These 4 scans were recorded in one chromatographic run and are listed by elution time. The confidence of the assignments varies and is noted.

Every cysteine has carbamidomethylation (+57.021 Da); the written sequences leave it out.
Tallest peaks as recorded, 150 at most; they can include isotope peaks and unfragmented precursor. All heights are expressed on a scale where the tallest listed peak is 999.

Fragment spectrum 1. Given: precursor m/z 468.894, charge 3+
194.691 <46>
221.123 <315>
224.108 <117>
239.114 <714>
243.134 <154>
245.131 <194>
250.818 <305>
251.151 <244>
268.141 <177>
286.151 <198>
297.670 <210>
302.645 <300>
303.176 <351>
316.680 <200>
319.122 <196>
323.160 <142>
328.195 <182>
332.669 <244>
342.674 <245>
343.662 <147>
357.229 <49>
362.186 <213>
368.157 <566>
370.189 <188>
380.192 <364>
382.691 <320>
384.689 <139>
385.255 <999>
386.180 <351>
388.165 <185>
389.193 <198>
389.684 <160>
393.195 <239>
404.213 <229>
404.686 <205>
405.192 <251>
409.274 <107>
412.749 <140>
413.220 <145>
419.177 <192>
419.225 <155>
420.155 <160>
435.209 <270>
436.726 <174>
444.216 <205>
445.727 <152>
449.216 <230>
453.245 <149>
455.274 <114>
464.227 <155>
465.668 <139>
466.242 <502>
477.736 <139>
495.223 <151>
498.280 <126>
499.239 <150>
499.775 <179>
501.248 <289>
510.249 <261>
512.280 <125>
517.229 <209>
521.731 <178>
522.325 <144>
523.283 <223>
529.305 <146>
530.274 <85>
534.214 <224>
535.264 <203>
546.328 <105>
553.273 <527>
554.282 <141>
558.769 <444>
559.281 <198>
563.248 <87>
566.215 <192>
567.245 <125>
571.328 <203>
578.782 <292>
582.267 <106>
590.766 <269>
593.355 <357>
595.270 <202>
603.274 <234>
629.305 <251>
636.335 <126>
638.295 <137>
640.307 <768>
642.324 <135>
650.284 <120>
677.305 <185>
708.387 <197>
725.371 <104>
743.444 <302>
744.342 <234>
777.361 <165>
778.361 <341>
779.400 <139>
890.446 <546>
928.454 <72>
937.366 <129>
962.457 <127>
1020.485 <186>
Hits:
1. FTHEIHSSYAGR (confidence 99%)
Explained peaks: y3 +AGR = 303.176; y4 +Y = 466.242; y5 +S = 553.273; y6 +S = 640.307; y7 +H = 777.361; y7(2+) = 389.193; y8 +I = 890.446; y8(2+) = 445.727; y9(2+) +E = 510.249; y10(2+) +H = 578.782; y11(2+) +T = 629.305; b3 +FTH = 386.180; y3-17 = 286.151; y4-17 = 449.216; y5-18 = 535.264; y8-18(2+) = 436.726; y9-18(2+) = 501.248; int THE = 368.157; int HEI = 380.192

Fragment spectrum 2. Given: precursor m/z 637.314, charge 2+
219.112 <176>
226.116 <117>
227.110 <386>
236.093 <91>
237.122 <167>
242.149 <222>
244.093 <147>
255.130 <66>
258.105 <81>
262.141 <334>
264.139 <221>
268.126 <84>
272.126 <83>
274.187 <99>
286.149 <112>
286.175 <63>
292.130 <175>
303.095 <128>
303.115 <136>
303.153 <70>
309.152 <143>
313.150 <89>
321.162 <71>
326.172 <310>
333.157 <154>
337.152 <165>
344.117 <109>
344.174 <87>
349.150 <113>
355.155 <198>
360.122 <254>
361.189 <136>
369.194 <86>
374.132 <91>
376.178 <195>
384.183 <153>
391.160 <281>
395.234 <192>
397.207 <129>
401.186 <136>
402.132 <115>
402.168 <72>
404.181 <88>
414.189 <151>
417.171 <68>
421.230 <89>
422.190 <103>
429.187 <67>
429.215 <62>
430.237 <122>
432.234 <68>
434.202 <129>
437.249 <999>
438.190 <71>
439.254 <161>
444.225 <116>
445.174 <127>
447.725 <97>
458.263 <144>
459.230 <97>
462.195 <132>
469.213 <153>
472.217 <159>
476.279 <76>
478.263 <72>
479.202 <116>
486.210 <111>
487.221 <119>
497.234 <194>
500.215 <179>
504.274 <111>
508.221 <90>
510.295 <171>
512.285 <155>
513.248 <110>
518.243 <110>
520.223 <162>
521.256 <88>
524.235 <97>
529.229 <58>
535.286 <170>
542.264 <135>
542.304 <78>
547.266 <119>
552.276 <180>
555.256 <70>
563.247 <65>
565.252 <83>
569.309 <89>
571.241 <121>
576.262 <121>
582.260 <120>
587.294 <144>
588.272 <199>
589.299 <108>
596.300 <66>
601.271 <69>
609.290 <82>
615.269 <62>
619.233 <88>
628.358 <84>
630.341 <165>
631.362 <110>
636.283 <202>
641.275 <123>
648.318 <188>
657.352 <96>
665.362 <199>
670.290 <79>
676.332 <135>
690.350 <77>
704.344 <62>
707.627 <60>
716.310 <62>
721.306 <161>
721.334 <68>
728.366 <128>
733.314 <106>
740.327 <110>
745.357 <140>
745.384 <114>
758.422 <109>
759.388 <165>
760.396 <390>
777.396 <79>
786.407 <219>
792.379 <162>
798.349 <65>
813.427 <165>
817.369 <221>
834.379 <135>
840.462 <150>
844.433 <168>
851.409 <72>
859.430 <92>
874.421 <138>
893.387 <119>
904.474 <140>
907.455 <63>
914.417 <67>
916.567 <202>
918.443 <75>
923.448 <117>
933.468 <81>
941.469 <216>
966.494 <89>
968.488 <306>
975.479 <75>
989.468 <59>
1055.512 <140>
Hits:
1. AFNEFLDPLAH (confidence 99%)
Explained peaks: y2 +AH = 227.110; y4 +PL = 437.249; y5 +D = 552.276; y6 +L = 665.362; y8 +EF = 941.469; y9 +N = 1055.512; b2 +AF = 219.112; b3 +N = 333.157; b4 +E = 462.195; b4-17 = 445.174; b6-18 = 704.344; a4 = 434.202

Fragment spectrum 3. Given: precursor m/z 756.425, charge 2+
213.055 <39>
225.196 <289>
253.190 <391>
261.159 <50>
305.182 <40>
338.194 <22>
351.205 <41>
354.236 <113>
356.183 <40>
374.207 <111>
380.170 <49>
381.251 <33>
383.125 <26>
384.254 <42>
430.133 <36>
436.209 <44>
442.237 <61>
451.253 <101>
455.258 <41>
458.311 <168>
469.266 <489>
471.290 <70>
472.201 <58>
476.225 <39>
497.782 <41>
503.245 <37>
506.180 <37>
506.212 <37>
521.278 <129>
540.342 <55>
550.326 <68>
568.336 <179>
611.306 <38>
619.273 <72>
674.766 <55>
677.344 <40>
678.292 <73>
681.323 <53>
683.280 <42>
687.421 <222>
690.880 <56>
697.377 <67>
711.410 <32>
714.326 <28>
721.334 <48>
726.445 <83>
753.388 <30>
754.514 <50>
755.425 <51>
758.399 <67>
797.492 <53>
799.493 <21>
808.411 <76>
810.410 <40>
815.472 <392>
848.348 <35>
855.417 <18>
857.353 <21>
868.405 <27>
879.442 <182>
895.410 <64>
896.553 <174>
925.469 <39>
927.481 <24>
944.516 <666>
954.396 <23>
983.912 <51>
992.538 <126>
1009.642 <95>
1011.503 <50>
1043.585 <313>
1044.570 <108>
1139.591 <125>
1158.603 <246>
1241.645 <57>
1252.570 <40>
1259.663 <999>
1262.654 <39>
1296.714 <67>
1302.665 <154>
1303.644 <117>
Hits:
1. [+26.0157]-ILTDVEQTQALVR (confidence 75%)
Explained peaks: y4 = 458.311; y6 +TQ = 687.421; y7 +Q = 815.472; y8 +E = 944.516; y9 +V = 1043.585; y10 +D = 1158.603; y11 +T = 1259.663; b2 +[+26.0157]-IL = 253.190; b3 +T = 354.236; b4 +D = 469.266; b5 +V = 568.336; b6 +E = 697.377; y8-17 = 927.481; y11-18 = 1241.645; b4-18 = 451.253; b5-18 = 550.326; b7-17 = 808.411; a2 = 225.196; a5 = 540.342; int DVEQ = 472.201

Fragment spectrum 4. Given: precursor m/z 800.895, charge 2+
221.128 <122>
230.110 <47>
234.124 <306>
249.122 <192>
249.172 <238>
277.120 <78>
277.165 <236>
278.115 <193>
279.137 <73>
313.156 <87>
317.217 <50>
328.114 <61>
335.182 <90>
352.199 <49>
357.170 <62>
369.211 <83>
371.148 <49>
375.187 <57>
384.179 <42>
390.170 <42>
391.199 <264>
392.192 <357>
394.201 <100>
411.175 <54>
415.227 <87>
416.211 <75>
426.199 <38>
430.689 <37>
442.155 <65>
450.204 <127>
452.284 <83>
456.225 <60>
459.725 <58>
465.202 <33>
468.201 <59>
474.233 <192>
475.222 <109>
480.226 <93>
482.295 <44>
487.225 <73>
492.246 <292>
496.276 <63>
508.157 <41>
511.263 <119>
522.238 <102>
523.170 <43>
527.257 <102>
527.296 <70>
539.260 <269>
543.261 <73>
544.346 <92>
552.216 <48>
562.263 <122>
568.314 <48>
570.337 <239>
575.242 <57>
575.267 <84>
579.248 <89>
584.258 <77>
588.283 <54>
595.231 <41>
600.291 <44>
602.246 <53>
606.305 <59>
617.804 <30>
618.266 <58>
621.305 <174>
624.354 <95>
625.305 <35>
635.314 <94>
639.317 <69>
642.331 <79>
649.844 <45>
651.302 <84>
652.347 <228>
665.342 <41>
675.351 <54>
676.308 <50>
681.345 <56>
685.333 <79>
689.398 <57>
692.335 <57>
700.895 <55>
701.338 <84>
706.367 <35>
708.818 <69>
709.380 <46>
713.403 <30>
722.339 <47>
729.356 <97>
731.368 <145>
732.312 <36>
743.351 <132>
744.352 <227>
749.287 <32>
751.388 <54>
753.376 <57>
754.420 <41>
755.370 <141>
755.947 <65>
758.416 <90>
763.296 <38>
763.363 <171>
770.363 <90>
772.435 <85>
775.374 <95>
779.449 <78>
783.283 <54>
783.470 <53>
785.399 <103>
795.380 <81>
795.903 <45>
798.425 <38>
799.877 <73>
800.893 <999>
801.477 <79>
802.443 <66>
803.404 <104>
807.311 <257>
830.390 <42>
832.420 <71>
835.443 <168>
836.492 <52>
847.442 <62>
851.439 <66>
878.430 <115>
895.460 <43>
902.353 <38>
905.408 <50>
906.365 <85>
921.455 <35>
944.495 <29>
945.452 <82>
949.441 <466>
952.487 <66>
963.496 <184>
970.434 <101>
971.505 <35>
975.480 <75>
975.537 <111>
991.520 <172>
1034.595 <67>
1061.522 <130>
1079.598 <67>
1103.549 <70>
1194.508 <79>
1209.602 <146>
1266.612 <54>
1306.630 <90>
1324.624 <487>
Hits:
1. [+26.0157]-IHDFLWLAEDGMK (confidence 55%)
Explained peaks: y4 = 450.204; y5 +E = 579.248; y7 +LA = 763.363; y8 +W = 949.441; y8(2+) = 475.222; y10 +FL = 1209.602; y11 +D = 1324.624; b2 +[+26.0157]-IH = 277.165; b3 +D = 392.192; b4 +F = 539.260; b5 +L = 652.347; b10 = 1266.612; y11-18 = 1306.630; y12-18(2+) = 722.339; a2 = 249.172; a4 = 511.263; precursor(2+) = 800.893; int DFLW = 562.263

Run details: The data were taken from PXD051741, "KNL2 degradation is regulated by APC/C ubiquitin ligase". The specimen is from Arabidopsis thaliana. Conditions of this sample: extract: IgG bead affinity purification, in-gel tryptic digest. Digested with trypsin. The peptides were measured on maXis.